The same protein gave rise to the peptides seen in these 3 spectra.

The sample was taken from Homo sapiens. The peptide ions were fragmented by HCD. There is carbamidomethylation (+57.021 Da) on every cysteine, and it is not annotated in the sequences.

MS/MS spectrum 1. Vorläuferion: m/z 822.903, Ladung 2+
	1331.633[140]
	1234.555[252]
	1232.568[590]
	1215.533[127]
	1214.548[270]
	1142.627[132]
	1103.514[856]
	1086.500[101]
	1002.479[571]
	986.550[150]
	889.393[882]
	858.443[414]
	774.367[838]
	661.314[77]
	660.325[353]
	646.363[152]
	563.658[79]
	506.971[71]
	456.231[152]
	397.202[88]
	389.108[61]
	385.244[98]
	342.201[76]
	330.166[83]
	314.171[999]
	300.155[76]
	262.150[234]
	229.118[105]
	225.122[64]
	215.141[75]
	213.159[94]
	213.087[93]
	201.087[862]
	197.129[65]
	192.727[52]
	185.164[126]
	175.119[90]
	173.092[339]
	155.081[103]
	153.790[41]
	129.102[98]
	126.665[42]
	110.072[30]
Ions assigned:
y1 +R 175.119
y2 +S 262.150
y4 +GH 456.231
y6 +GF 660.325
y7 +N 774.367
y8 +D 889.393
y9 +I 1002.479
y10 +T 1103.514
y11 +E 1232.568
y12 +V 1331.633
b2 +AE 201.087
b3 +I 314.171
y10-NH3 1086.500
y11-H2O 1214.548
y11-NH3 1215.533
a2 173.092
int(IV-CO) 185.164
int(TI-H2O) 197.129
int(IV) 213.159
int(TI) 215.141
int(VE) 229.118
int(VET) 330.166
int(EIV) 342.201
H immonium 110.072
Best hit: AEIVETIDNGFGHSR [0.99]

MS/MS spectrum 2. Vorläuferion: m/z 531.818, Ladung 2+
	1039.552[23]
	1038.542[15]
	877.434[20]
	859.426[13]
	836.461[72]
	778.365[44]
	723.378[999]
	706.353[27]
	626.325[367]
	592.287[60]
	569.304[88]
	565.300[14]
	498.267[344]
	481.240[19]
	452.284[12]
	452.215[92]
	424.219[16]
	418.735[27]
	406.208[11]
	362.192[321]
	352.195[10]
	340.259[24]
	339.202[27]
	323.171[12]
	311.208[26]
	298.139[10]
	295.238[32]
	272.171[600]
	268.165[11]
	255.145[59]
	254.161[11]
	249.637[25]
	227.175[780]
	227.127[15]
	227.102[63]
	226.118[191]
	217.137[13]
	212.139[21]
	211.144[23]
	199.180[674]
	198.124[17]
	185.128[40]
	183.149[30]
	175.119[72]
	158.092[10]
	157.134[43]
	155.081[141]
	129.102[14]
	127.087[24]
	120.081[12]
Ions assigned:
y1 +R 175.119
y2 +P 272.171
y4 +PE 498.267
y5 +A 569.304
y6 +G 626.325
y7 +P 723.378
y7^2 362.192
y8 +L 836.461
y8^2 418.735
b2 +LL 227.175
b3 +L 340.259
y1-NH3 158.092
y2-H2O 254.161
y2-NH3 255.145
y4-NH3 481.240
y7-NH3 706.353
a2 199.180
int(PG-CO) 127.087
int(PG) 155.081
int(LP-CO) 183.149
int(LP) 211.144
int(PGA) 226.118
int(PE) 227.102
int(LPG) 268.165
int(APE) 298.139
int(PGAP) 323.171
int(LPGA) 339.202
int(PGAPE) 452.215
Best hit: LLLPGAPEPR [0.99]

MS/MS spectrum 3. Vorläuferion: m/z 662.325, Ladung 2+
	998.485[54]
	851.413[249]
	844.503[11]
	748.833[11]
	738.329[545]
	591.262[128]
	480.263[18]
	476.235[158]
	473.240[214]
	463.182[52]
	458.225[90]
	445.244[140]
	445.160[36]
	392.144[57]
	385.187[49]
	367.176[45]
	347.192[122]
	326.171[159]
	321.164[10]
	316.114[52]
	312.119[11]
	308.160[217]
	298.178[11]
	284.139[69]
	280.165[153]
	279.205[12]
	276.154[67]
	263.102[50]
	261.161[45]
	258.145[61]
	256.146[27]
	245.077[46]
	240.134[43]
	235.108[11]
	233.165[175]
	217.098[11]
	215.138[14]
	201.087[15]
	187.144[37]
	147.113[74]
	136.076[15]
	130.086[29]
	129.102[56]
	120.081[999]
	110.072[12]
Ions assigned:
y1 +K 147.113
y2 +E 276.154
y3 +A 347.192
y4 +E 476.235
y5 +D 591.262
y6 +F 738.329
y7 +I 851.413
y8 +F 998.485
b3 +(pyro)-QTL 326.171
b4 +F 473.240
y1-H2O 129.102
y1-NH3 130.086
y2-H2O 258.145
y4-H2O 458.225
b3-H2O 308.160
a3 298.178
a4 445.244
int(TL-CO) 187.144
int(EA) 201.087
int(TL) 215.138
int(LF-CO) 233.165
int(FD-CO) 235.108
int(DE) 245.077
int(LF) 261.161
int(FD) 263.102
int(DEA) 316.114
int(FDE) 392.144
int(DEAE) 445.160
int(FDEA) 463.182
F immonium 120.081
Best hit: (pyro)-QTLFIFDEAEK [0.99]

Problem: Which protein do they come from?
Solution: Torsin-3A (TOR3A, Q9H497).

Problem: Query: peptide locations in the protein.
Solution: LLLPGAPEPR (15-24), QTLFIFDEAEK (229-239), AEIVETIDNGFGHSR (308-322).

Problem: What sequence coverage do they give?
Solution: That is 36 of 397 residues, so 9%.